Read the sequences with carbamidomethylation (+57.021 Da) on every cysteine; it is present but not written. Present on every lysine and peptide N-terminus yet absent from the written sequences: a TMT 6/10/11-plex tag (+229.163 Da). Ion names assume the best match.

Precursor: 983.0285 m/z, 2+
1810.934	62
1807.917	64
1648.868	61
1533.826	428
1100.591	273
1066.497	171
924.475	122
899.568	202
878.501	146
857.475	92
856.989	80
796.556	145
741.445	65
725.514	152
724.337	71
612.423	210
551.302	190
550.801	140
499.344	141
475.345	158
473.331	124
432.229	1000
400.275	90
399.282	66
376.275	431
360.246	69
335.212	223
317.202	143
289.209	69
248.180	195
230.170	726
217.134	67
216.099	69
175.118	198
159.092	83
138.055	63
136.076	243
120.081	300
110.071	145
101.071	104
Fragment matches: 175.12 [y1+ +R]; 899.57 [y8+]; 1533.83 [y13+]; 1648.87 [y14+ +N(deam)]; 317.20 [b1+ +S]; 432.23 [b2+ +N(deam)]; 724.34 [b4+ +YE]; 1066.50 [b7+ +LND]; 289.21 [a1+]; 101.07 [imm Q]; 136.08 [imm Y]; 230.17 [cleaved tag]
Best candidate: SN(deam)YELNDILSQLGIR - 70% or something unlisted - 30%
Precursor neutral mass: 1964.042 Da

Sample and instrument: Species: Bos taurus. The study asked whether the serum proteome of dairy cows reveals biomarkers of retained placenta. Serum collected 12-24 h after calving from 9 cows with retained placenta and 6 with physiologic puerperium was compared by TMT-labelled LC-MS/MS, with each run holding five samples plus a pooled internal standard. Serum proteins (35 µg) reduced with DTT, alkylated with iodoacetamide, acetone-precipitated, trypsin-digested, TMT sixplex labelled with pooled internal standard; nanoLC on C18 50 cm column, 120 min gradient, Q Exactive DDA. Experimental condition: material: serum; time: 12-24 h after calving; mixed groups: retained placenta and physiologic puerperium samples plus pooled internal standard. The peptides come from proteins digested with trypsin. Acquired on Q Exactive.